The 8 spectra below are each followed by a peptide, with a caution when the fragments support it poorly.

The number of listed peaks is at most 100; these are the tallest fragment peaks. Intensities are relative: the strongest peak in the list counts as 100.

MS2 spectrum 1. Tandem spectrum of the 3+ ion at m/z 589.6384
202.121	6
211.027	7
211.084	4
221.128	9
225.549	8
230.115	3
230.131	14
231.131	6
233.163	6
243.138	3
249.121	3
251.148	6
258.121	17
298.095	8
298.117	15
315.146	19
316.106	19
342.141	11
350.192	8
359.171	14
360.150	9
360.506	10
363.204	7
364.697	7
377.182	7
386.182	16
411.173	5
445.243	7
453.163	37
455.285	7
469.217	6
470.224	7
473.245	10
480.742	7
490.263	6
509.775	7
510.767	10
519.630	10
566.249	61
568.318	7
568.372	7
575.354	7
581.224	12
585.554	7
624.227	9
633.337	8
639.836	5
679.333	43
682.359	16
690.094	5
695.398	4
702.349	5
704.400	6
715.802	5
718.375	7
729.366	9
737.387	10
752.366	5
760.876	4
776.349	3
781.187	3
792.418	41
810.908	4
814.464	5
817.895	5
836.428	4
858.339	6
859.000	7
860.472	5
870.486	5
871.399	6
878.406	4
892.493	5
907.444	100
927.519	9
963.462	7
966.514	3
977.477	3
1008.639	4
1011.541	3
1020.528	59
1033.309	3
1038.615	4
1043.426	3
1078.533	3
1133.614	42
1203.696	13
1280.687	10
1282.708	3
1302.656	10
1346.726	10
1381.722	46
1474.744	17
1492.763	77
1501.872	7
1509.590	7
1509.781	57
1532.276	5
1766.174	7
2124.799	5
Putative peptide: AWQTFIIDLLLHC(cam)H (prob. 99%)
Monoisotopic mass: 1765.8974 Da | Cleavages seen: 11 of 13 | Source protein: Ubiquitin carboxyl-terminal hydrolase 9X (Usp9x, P70398) | Location: 1311-1324 | Residues the ladder does not order: A1-W2, C13-H14
Peak assignments:
  221.128 internal TF-CO
  230.115 internal QT
  230.131 a2+
  249.121 internal TF
  251.148 internal LH
  258.121 b2+
  298.095 y2-H2O+
  315.146 internal WQ
  316.106 y2+
  359.171 internal QTF-H2O
  377.182 internal QTF
  386.182 b3+
  453.163 y3+
  455.285 internal IIDL
  469.217 b4-H2O+
  490.263 internal QTFI
  510.767 y8++
  566.249 y4+
  679.333 y5+
  682.359 y11-H2O++
  729.366 b6-H2O+
  792.418 y6+
  860.472 b7+
  907.444 y7+
  1020.528 y8+
  1133.614 y9+
  1280.687 y10+
  1381.722 y11+
  1492.763 y12-NH3+
  1509.781 y12+

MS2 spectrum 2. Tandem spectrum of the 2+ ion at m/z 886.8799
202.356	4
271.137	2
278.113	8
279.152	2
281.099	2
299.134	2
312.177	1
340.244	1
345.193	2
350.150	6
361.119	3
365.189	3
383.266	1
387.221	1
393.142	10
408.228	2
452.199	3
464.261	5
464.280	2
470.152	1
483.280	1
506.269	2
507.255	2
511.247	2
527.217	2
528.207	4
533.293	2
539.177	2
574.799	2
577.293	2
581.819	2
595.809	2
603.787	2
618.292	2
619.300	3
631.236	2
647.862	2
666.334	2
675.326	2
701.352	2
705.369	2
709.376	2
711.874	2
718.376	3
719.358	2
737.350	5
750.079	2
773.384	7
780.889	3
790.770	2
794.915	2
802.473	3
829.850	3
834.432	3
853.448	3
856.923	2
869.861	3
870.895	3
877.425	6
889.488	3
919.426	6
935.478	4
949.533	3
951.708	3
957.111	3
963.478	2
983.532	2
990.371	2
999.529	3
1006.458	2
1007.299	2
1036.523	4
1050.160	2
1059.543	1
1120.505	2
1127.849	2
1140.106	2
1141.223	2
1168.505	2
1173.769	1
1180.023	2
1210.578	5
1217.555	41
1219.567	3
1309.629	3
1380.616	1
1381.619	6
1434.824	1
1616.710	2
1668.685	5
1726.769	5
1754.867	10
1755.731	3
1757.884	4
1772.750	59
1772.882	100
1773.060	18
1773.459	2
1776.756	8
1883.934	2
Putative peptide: NYDYPNSSEDYIHR (prob. 99%)
Monoisotopic mass: 1771.7438 Da | Cleavages seen: 8 of 13 | Source protein: Probable ATP-dependent RNA helicase DDX5 (Ddx5, Q61656) | Location: 415-428 | Residues the ladder does not order: S8-I12, H13-R14
Peak assignments:
  278.113 b2+
  312.177 y2+
  393.142 b3+
  539.177 b4-NH3+
  829.850 y13++
  919.426 y7+
  1006.458 y8+
  1120.505 y9+
  1217.555 y10+
  1380.616 y11+
  1772.750 p+

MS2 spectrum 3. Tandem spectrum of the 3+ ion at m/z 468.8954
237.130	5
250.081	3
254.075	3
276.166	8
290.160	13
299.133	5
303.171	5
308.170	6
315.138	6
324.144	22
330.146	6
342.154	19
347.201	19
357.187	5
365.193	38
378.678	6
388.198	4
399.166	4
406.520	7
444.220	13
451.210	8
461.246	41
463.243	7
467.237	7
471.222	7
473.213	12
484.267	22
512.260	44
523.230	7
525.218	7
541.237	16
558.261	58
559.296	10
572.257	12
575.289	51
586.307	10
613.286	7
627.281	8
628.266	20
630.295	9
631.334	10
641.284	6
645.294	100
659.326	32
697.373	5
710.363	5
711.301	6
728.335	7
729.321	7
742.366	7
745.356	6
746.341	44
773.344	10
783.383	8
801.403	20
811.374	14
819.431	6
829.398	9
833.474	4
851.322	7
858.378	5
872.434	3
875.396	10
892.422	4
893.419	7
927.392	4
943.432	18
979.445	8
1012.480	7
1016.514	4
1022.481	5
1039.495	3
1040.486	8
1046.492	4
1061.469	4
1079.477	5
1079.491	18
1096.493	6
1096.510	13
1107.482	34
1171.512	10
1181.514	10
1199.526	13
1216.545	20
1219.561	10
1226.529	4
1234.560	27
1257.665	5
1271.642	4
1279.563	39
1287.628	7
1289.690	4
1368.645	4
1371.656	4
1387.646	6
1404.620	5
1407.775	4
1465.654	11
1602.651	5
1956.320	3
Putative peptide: AVHGFFTSN(-nh3)NATR (prob. 70%)
Peak assignments:
  276.166 y2+
  290.160 b3-H2O+
  308.170 b3+
  342.154 internal HGF
  347.201 y3+
  365.193 b4+
  444.220 y4-NH3+
  461.246 y4+
  484.267 a5+
  512.260 b5+
  541.237 y5-NH3+
  558.261 y5+
  627.281 y6-H2O+
  628.266 y6-NH3+
  631.334 a6+
  645.294 y6+
  659.326 b6+
  728.335 y7-H2O+
  729.321 y7-NH3+
  742.366 b7-H2O+
  746.341 y7+
  829.398 b8-H2O+
  875.396 y8-H2O+
  893.419 y8+
  927.392 b9-NH3+
  1040.486 y9+
  1079.491 y10-H2O+
  1216.545 y11-H2O+
  1234.560 y11+

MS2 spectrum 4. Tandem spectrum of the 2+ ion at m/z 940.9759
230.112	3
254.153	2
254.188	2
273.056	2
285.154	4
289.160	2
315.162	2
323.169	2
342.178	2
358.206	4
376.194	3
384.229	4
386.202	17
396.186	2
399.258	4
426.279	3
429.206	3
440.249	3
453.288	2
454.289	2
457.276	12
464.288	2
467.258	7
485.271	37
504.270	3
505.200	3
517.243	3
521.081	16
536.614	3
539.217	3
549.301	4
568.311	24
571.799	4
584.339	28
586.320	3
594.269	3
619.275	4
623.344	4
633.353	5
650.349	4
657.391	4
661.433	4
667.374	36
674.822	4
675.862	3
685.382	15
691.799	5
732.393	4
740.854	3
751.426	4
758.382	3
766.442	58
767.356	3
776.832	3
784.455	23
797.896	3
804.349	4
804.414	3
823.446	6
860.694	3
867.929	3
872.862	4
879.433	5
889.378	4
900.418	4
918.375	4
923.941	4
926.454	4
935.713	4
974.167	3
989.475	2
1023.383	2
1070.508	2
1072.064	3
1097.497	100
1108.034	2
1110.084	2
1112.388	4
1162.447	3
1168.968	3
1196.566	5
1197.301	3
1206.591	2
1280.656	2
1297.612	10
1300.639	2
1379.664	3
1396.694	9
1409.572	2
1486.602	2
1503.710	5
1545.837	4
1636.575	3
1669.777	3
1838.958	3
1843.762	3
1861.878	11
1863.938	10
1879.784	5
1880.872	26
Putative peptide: VTNAVVTVPAYFNDSQR (prob. 90%)
Monoisotopic mass: 1879.9428 Da | Cleavages seen: 7 of 16 | Source protein: Heat shock cognate 71 kDa protein (Hspa8, P63017) | Location: 139-155 | Residues the ladder does not order: V1-N3, P9-F12, N13-R17
Peak assignments:
  285.154 internal NAV
  315.162 b3+
  358.206 a4+
  386.202 b4+
  399.258 internal VVTV
  457.276 a5+
  467.258 b5-H2O+
  485.271 b5+
  584.339 b6+
  619.275 y5+
  657.391 a7+
  667.374 b7-H2O+
  685.382 b7+
  766.442 b8-H2O+
  784.455 b8+
  1097.497 y9+
  1196.566 y10+
  1297.612 y11+
  1379.664 y12-NH3+
  1396.694 y12+

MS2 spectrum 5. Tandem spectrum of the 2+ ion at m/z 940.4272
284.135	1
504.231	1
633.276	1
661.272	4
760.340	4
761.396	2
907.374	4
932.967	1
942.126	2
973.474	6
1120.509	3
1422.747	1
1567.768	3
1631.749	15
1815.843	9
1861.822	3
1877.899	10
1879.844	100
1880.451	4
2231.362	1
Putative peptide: (pyro)-EHPWEVM(ox)PDLYFYR (prob. 35%)
Peak assignments:
  633.276 a5+
  661.272 b5+
  760.340 b6+
  761.396 y5+
  907.374 b7+
  973.474 y7+
  1120.509 y8+
  1631.749 y12+
  1879.844 p+

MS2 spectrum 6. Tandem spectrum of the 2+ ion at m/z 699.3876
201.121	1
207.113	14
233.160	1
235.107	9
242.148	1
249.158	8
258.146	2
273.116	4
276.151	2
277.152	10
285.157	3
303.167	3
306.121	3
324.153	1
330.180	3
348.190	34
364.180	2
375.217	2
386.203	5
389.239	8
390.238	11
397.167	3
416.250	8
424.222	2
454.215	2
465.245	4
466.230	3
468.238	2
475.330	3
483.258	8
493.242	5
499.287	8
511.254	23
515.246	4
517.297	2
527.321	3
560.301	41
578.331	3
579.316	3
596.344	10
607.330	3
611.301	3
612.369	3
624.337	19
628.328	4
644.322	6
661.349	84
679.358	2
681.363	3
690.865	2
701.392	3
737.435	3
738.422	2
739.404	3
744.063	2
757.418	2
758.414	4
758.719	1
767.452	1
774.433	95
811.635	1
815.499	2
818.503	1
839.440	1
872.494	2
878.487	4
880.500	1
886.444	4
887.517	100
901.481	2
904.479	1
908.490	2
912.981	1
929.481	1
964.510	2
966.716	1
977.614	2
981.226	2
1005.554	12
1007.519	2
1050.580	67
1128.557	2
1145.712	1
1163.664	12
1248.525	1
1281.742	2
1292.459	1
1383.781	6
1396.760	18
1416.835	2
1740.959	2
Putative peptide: SFLYLITGNLEK (prob. 99%)
Monoisotopic mass: 1396.7602 Da | Cleavages seen: 7 of 11 | Source protein: Coatomer subunit alpha (Copa, Q8CIE6) | Location: 704-715 | Residues the ladder does not order: S1-F2, G8-N9, L10-K12
Peak assignments:
  207.113 a2+
  235.107 b2+
  249.158 internal LY-CO
  258.146 y2-H2O+
  277.152 internal LY
  285.157 internal GNL
  330.180 b3-H2O+
  348.190 b3+
  386.203 internal ITGN
  389.239 y3+
  390.238 internal LYL
  424.222 internal FLY
  483.258 a4+
  493.242 b4-H2O+
  511.254 b4+
  560.301 y5+
  596.344 a5+
  624.337 b5+
  644.322 y6-NH3+
  661.349 y6+
  690.865 p-NH3++
  774.433 y7+
  887.517 y8+
  1050.580 y9+
  1163.664 y10+

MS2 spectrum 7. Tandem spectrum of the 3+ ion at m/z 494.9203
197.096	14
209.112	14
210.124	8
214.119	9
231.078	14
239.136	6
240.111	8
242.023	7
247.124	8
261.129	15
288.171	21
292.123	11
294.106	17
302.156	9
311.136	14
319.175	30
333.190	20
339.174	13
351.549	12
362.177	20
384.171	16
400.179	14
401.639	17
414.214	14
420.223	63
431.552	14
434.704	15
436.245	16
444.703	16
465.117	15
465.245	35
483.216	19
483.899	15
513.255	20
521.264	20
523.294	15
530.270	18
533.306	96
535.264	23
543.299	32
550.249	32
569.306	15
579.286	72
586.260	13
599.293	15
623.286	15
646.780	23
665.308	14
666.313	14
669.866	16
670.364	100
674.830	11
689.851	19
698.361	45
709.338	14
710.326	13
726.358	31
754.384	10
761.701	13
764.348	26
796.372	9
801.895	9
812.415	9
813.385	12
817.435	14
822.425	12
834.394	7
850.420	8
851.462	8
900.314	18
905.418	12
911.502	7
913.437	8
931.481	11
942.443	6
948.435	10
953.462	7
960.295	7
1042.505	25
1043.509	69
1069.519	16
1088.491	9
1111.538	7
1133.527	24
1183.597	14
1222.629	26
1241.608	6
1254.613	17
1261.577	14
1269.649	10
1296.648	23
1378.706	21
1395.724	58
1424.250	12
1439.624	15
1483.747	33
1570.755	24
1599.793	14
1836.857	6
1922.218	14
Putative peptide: NVN(-nh3)IQNFHISWK (prob. 60%); or N(-nh3)VNIQNFHISWK (prob. 15%)
The doubt is over which residue is modified.
Peak assignments (top candidate):
  197.096 b2-NH3+
  214.119 b2+
  294.106 b3-NH3+
  311.136 b3+
  333.190 y2+
  420.223 y3+
  521.264 y8-H2O++
  530.270 y8++
  533.306 y4+
  666.313 b6+
  670.364 y5+
  796.372 b7-NH3+
  813.385 b7+
  817.435 y6+
  931.481 y7+
  1042.505 y8-NH3+
  1133.527 b10-NH3+
  1269.649 y10+

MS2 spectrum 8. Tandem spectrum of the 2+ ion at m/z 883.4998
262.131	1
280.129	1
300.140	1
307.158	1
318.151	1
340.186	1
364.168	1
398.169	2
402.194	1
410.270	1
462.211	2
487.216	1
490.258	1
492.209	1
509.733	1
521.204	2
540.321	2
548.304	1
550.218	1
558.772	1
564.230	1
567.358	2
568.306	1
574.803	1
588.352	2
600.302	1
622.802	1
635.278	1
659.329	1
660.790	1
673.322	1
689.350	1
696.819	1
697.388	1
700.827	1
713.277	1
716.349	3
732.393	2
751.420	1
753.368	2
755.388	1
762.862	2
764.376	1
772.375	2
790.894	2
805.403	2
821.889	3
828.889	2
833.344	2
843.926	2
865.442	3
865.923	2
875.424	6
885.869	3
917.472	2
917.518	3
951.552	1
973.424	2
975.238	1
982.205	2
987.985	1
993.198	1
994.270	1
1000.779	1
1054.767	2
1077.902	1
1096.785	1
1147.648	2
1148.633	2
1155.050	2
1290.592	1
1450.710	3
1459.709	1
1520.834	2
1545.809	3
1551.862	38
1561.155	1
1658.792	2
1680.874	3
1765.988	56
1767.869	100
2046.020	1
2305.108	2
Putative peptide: unidentified

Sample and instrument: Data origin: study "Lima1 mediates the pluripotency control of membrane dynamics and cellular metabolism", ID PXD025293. The sample was taken from Mus musculus. Protein cleavage by trypsin. Acquired on timsTOF Pro. Processing: isotope clusters collapsed and converted to charge 1; other peaks left as measured.